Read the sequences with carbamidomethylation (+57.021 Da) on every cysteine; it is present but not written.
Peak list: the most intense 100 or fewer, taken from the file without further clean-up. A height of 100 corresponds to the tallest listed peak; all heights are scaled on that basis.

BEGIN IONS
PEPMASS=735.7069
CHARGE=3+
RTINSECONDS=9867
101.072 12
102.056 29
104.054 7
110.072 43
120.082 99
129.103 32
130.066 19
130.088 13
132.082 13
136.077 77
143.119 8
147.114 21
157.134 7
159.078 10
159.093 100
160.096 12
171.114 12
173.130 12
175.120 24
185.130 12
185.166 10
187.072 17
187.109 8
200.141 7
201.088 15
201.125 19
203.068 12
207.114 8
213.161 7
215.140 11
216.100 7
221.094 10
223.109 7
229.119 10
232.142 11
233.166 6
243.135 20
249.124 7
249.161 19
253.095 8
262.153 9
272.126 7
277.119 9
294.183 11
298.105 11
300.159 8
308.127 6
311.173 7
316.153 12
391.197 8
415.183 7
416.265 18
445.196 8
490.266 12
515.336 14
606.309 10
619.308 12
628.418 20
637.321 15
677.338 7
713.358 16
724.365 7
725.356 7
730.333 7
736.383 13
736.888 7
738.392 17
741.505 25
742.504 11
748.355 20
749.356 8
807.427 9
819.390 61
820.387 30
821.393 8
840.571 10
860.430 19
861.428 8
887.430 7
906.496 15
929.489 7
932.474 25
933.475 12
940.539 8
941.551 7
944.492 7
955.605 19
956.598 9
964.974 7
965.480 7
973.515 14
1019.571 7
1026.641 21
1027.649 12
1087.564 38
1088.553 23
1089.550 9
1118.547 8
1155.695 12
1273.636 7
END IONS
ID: SLRPSGDFLNWLAEEVESR (confidence 99%)
Modifications: none
Chemical formula: C97H149N27O32
Calculated monoisotopic mass: 2204.0862 Da
Mass error: +5.7 ppm
Share of listed intensity explained: 42%
Bond coverage: 13 of 18
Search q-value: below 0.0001
Protein match: Nucleotide exchange factor SIL1 (SIL1, Q5A360)
Residues: 354-372
Precursor neutral mass: 2204.099 Da
Order not shown by the fragments: S1-L2, R3-D7
Fragment annotation: immonium E = 102.06; immonium F = 120.08; immonium W = 159.09; immonium W M+1 = 160.10; a2 = 173.13; y1 = 175.12; b2 = 201.13; y2 = 262.15; int VES = 316.15; y3 = 391.20; int EVES = 445.20; y4 = 490.27; y5 = 619.31; b11++ = 637.32; b7 = 713.36; y6-H2O = 730.33; y6 = 748.36; y6 M+1 = 749.36; y7 = 819.39; y7 M+1 = 820.39; y7 M+2 = 821.39; b8 = 860.43; b8 M+1 = 861.43; y8 = 932.47; y8 M+1 = 933.48; b9 = 973.52; b10 = 1087.56; y9 = 1118.55; b11 = 1273.64

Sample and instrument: The specimen is from Candida albicans. Digestion of the proteins employed trypsin. The measurements used LTQ Orbitrap Elite as the mass spectrometer and HCD for fragmentation.